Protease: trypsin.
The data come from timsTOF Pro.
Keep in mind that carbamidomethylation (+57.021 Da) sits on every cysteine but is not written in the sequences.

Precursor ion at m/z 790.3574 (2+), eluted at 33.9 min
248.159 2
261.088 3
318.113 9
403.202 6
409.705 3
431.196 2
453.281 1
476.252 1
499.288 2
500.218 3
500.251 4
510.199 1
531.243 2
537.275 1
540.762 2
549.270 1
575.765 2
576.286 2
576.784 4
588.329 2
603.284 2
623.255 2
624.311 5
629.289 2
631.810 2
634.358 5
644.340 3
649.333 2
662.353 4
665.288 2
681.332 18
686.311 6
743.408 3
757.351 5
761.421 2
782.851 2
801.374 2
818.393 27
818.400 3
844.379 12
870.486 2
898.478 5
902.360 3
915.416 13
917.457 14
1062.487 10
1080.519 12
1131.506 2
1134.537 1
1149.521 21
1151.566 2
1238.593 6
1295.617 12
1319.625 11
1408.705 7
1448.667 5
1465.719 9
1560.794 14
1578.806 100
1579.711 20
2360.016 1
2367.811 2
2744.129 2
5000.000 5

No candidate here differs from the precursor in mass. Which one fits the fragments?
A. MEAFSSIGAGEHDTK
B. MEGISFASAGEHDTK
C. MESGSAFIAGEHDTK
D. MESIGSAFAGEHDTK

Select B (MEGISFASAGEHDTK).

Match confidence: 0.99
Peak labels: y11 (1149.521), prec (1579.711), y9 (915.416), y8 (844.379), y13 (1319.625), y10 (1062.487), b3 (318.113), y6 (686.311), a4 (403.202), y7 (757.351), y14 (1448.667), y4 (500.251), b2 (261.088), b5-H2O (500.218), y2 (248.159), y11-H2O (1131.506), y12^2+ (631.810), y5 (629.289), b4 (431.196)
Probable second peptide in the scan: LGLGSAYVHGSQYAR (2+), giving b6 (499.288), y4 (537.275), y5 (624.311), b7 (662.353), y6 (681.332), b8 (761.421), y7 (818.393), b9 (898.478), y8 (917.457), y9 (1080.519), y10 (1151.566), y11 (1238.593), y12 (1295.617), y13 (1408.705), y14 (1465.719)